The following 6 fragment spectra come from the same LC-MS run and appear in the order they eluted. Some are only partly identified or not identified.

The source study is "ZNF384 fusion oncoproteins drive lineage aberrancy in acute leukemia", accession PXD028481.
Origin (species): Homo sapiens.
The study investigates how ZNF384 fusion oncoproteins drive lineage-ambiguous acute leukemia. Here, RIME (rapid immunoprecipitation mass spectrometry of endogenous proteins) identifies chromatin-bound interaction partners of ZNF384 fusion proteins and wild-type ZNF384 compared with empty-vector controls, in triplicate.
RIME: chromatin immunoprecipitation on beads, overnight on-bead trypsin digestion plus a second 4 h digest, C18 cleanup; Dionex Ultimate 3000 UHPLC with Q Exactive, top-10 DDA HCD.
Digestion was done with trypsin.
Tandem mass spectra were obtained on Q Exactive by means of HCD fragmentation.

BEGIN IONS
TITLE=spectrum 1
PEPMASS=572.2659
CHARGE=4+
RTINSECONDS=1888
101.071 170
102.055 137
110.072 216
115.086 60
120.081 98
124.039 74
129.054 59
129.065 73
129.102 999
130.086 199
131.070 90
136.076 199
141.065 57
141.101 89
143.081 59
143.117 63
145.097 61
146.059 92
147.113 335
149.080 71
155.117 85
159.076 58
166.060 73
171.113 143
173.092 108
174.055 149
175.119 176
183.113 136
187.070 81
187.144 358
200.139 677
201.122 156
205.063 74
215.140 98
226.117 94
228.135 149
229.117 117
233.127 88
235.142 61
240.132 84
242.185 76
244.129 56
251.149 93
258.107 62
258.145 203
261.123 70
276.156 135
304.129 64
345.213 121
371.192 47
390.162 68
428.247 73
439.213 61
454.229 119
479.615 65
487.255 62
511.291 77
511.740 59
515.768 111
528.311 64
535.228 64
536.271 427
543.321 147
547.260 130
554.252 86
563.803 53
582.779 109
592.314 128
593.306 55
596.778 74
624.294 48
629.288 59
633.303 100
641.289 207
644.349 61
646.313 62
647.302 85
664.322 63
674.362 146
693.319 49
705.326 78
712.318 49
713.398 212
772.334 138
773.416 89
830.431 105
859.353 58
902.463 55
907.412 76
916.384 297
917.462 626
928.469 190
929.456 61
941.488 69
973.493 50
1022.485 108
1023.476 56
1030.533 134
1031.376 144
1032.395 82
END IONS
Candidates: {"KLGEM[Oxidation]W[Dioxidation]NNTAADDKQPYEK": 0.85, "other": 0.15}
Precursor error: +3.3 ppm
Intensity explained: 34%
From protein: High mobility group protein B1 (HMGB1, P09429)
Protein's organism: Homo sapiens
Peak annotations: 101.071 = immonium Q; 102.055 = immonium E; 129.102 = y1-18; 130.086 = y1-17; 136.076 = immonium Y; 141.101 = b3-18^2; 147.113 = y1; 226.117 = internal-TAA-18; 242.185 = b2; 244.129 = internal-TAA; 258.107 = internal-AAD; 258.145 = y2-18; 276.156 = y2; 428.247 = b4; 439.213 = y3; 454.229 = y7^2; 511.740 = y8^2; 536.271 = y4; 547.260 = y9^2; 582.779 = y10^2; 624.294 = y11-18^2; 633.303 = y11^2; 646.313 = y5-18; 647.302 = y5-17; 664.322 = y5; 907.412 = b7; 1022.485 = y8

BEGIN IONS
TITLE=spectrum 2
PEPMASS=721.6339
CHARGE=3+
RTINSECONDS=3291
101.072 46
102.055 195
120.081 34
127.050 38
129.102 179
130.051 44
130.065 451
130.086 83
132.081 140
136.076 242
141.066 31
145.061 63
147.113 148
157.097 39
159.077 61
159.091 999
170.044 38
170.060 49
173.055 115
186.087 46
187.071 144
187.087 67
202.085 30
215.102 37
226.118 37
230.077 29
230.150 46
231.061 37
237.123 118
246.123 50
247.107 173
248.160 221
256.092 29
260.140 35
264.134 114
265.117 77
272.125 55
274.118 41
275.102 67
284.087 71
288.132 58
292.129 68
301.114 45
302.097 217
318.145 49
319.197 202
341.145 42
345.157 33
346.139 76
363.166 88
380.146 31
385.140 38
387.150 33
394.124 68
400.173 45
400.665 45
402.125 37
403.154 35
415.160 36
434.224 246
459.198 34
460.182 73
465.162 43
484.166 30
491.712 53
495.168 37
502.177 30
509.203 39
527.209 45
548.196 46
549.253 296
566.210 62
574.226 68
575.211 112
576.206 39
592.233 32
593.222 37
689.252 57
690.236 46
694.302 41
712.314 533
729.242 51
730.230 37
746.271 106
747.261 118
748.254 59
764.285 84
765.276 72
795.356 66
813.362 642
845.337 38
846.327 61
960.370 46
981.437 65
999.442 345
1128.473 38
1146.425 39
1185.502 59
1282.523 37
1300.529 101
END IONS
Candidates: {"QYANDN[Deamidated]GVDGEWTYDDATK": 0.99}
Precursor error: +4.0 ppm
Intensity explained: 81%
From protein: Immunoglobulin G-binding protein G (spg, P06654)
Protein's organism: Streptococcus sp.
Peak annotations: 101.072 = a1; 102.055 = immonium E; 129.102 = y1-18; 130.086 = y1-17; 136.076 = immonium Y; 145.061 = internal-N[Deamidated]G-28; 147.113 = y1; 157.097 = internal-GV; 159.077 = internal-GE-28; 159.091 = immonium W; 173.055 = internal-N[Deamidated]G; 186.087 = internal-AN; 187.071 = internal-GE; 215.102 = internal-VD; 230.077 = internal-ND; 230.150 = y2-18; 231.061 = internal-DN[Deamidated]; 237.123 = internal-TY-28; 247.107 = internal-TY-18; 248.160 = y2; 260.140 = internal-WT-28; 264.134 = a2; 265.117 = internal-TY; 272.125 = internal-N[Deamidated]GV; 274.118 = b2-18; 275.102 = b2-17; 284.087 = internal-DGE-18; 288.132 = internal-WT; 292.129 = b2; 301.114 = internal-AND; 302.097 = internal-DGE; 319.197 = y3; 345.157 = b3-18; 346.139 = b3-17; 363.166 = b3; 380.146 = internal-TYD; 387.150 = internal-DN[Deamidated]GV; 394.124 = internal-YDD; 402.125 = internal-NDN[Deamidated]G; 434.224 = y4; 459.198 = b4-18; 460.182 = b4-17; 465.162 = internal-YDDA; 491.712 = y8-17^2; 495.168 = internal-TYDD; 549.253 = y5; 574.226 = b5-18; 575.211 = b5-17; 592.233 = b5; 689.252 = b6-18; 690.236 = b6-17; 694.302 = y6-18; 712.314 = y6; 746.271 = b7-18; 747.261 = b7-17; 764.285 = b7; 795.356 = y7-18; 813.362 = y7; 845.337 = b8-18; 846.327 = b8-17; 960.370 = b9-18; 981.437 = y8-18; 999.442 = y8; 1128.473 = y9; 1146.425 = b11-18; 1185.502 = y10; 1282.523 = y11-18; 1300.529 = y11

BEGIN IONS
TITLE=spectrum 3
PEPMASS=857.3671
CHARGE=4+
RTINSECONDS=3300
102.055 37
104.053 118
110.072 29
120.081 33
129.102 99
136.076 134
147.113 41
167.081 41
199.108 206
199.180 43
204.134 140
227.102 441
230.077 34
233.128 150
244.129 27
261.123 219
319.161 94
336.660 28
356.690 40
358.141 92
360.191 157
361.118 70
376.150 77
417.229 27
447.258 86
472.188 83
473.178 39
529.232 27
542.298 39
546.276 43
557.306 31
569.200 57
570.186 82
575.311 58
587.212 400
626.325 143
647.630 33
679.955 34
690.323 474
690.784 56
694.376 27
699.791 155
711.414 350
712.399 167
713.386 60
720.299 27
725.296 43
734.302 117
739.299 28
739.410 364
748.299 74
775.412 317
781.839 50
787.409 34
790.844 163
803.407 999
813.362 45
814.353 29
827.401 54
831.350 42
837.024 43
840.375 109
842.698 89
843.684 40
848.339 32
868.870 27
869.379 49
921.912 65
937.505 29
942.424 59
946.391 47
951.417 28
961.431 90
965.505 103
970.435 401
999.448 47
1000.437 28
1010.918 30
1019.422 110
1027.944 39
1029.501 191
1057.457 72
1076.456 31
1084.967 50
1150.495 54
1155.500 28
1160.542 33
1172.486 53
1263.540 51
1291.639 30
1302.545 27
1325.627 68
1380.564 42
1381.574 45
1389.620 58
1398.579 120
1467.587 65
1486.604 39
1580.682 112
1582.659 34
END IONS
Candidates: {"RM[Oxidation]LESGLPEMNDPYVLS[Phospho]PEDDDDHQKDGK": 0.99}
Precursor error: -1.0 ppm
Intensity explained: 78%
From protein: Zinc finger protein 384 (ZNF384, Q8TF68)
Protein's organism: Homo sapiens
Peak annotations: 102.055 = immonium E; 104.053 = immonium M; 110.072 = immonium H; 129.102 = y1-18; 136.076 = immonium Y; 147.113 = y1; 199.108 = internal-PE-28; 204.134 = y2; 227.102 = internal-PE; 230.077 = internal-ND; 233.128 = internal-PY-28; 244.129 = internal-KD; 261.123 = internal-PY; 319.161 = y3; 336.660 = b6-18^2; 356.690 = y6^2; 358.141 = internal-PEM; 360.191 = internal-PYV; 361.118 = internal-MND; 376.150 = internal-DPY; 417.229 = b3; 447.258 = y4; 472.188 = internal-PEMN; 529.232 = y9^2; 546.276 = b4; 557.306 = y5-18; 575.311 = y5; 587.212 = internal-PEMND; 626.325 = b6-64; 679.955 = y17^3; 690.323 = b6; 690.784 = y12-18^2; 699.791 = y12^2; 734.302 = y13-98^2; 739.410 = b7-64; 775.412 = a7; 790.844 = y14-98^2; 803.407 = b7; 827.401 = y7; 840.375 = y15-98^2; 921.912 = y16-98^2; 942.424 = y8; 965.505 = b9-64; 970.435 = y17-98^2; 1010.918 = y17-17^2; 1019.422 = y17^2; 1027.944 = y18-98^2; 1029.501 = b9; 1057.457 = y9; 1084.967 = y19-98^2; 1150.495 = y20-98^2; 1160.542 = b10; 1172.486 = y10; 1263.540 = y22-98^2; 1380.564 = y12-18; 1381.574 = y12-18 iso1; 1389.620 = b12; 1398.579 = y12; 1467.587 = y13-98; 1580.682 = y14-98

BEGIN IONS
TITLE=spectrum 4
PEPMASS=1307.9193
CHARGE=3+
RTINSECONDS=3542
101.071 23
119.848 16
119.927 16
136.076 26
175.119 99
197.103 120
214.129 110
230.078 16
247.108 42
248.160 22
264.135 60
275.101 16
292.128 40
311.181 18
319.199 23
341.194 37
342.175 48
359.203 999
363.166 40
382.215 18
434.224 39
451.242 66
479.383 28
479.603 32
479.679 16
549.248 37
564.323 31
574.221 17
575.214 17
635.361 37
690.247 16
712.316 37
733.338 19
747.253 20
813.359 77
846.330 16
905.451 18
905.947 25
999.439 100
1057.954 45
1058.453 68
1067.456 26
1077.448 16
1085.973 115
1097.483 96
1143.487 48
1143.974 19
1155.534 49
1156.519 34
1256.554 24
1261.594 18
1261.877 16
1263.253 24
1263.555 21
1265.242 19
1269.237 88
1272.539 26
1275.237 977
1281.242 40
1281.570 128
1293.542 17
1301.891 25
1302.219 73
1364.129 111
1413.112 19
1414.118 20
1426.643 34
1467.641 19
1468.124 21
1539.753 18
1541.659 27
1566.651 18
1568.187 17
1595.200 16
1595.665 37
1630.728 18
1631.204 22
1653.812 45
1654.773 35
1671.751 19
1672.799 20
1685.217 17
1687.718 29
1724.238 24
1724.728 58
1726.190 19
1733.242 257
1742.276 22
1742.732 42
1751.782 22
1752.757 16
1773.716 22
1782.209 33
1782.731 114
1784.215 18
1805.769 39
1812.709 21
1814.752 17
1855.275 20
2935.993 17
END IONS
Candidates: {"GRPAS[Phospho]LAGAQFGGSGLEDRPSSGSWGSGDQSSSSFDPSR": 0.90}
Precursor error: +9.5 ppm
Intensity explained: 63%
From protein: Transcription factor E2-alpha (TCF3, P15923)
Protein's organism: Homo sapiens
Peak annotations: 101.071 = immonium Q; 175.119 = y1; 197.103 = b2-17; 214.129 = b2; 311.181 = b3; 341.194 = y3-18; 342.175 = y3-17; 359.203 = y3; 382.215 = b4; 451.242 = b5-98; 549.248 = y10^2; 564.323 = b6-98; 635.361 = b7-98; 733.338 = b7; 905.451 = b19-98^2; 905.947 = b19-98^2 iso1; 1077.448 = y21-17^2; 1085.973 = y21^2; 1097.483 = y10; 1143.487 = y22^2; 1275.237 = parent-98^3; 1301.891 = parent-18^3; 1302.219 = parent-17^3; 1364.129 = b29-98^2; 1413.112 = b29^2; 1468.124 = b30-18^2; 1595.200 = y32^2; 1630.728 = y33^2; 1653.812 = b18-98; 1724.728 = b35^2; 1733.242 = b36-98^2; 1751.782 = b18; 1773.716 = b36-17^2

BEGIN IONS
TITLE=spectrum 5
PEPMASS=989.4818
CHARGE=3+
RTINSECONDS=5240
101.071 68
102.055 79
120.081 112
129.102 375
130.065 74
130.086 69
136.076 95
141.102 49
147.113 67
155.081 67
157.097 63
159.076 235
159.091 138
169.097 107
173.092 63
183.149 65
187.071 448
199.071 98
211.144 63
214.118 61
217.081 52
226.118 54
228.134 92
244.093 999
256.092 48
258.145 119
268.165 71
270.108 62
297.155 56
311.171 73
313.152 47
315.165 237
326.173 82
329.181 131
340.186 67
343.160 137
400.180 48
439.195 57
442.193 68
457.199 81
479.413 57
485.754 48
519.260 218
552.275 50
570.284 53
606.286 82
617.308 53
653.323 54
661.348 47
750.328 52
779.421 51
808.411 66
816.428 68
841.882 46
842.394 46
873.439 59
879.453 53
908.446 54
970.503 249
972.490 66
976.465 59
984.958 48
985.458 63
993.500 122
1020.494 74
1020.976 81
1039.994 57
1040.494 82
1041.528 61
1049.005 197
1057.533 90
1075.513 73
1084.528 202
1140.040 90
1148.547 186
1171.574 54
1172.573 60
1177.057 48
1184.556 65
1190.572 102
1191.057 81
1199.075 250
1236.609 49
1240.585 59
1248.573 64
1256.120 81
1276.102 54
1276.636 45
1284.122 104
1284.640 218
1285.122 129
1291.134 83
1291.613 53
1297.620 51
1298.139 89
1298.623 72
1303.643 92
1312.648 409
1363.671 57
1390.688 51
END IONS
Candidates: {"DAGVGGLTQAGFLSGELALNSPGPLSPSGMK + a calcium ion in place of two protons (+37.947 Da) (site open)": 0.90}
From protein: Transcription factor E2-alpha (TCF3, P15923)
Protein's organism: Homo sapiens
Peak annotations: 101.071 = immonium Q; 120.081 = immonium F; 129.102 = y1-18; 130.086 = y1-17; 147.113 = y1; 155.081 = internal-PG; 157.097 = internal-GV; 159.076 = a2; 183.149 = internal-PL-28; 187.071 = b2; 211.144 = internal-PL; 214.118 = internal-GVG; 228.134 = internal-LN; 244.093 = b3; 258.145 = internal-LSG; 268.165 = internal-GPL; 315.165 = a4; 329.181 = internal-GGLT; 343.160 = b4; 400.180 = b5; 439.195 = b6-18; 457.199 = b6; 485.754 = y10^2; 519.260 = y5; 552.275 = b7-18; 570.284 = b7; 606.286 = y6; 653.323 = b8-18; 816.428 = y8; 873.439 = y9; 908.446 = y28^3; 970.503 = y10; 1020.494 = y20^2; 1039.994 = y21-18^2; 1040.494 = y11-17; 1049.005 = y21^2; 1057.533 = y11; 1075.513 = y22-18^2; 1084.528 = y22^2; 1140.040 = y23-17^2; 1148.547 = y23^2; 1171.574 = y12; 1172.573 = y12 iso1; 1190.572 = y24-17^2; 1199.075 = y24^2; 1284.122 = y26^2; 1284.640 = y13; 1303.643 = y27-18^2; 1312.648 = y27^2; 1390.688 = y29^2

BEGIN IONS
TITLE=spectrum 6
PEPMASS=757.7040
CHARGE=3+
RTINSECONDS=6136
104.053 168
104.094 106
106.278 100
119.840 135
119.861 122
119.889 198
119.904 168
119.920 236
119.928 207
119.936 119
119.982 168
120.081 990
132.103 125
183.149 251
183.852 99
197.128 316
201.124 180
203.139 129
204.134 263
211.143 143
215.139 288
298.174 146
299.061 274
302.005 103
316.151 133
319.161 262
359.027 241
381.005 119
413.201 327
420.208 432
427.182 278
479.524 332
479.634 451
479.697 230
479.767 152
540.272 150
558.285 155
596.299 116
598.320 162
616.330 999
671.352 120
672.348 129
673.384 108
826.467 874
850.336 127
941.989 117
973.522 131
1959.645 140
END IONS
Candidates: {"ELSDLLDFSMM[Oxidation]FPLPVTN[Deamidated]GK": 0.50, "ELSDLLDFSM[Oxidation]MFPLPVTN[Deamidated]GK": 0.40}
From protein: Transcription factor E2-alpha (TCF3, P15923)
Protein's organism: Homo sapiens
Peak annotations for the leading candidate: 104.053 = immonium M; 120.081 = immonium F; 183.149 = internal-PL-28; 197.128 = internal-PV; 201.124 = internal-LS; 204.134 = y2; 211.143 = internal-PL; 215.139 = a2; 298.174 = internal-PVT; 316.151 = internal-LSD; 319.161 = y3; 413.201 = internal-PVTN[Deamidated]; 420.208 = y4; 427.182 = b4-18; 598.320 = y6-18; 616.330 = y6; 826.467 = y8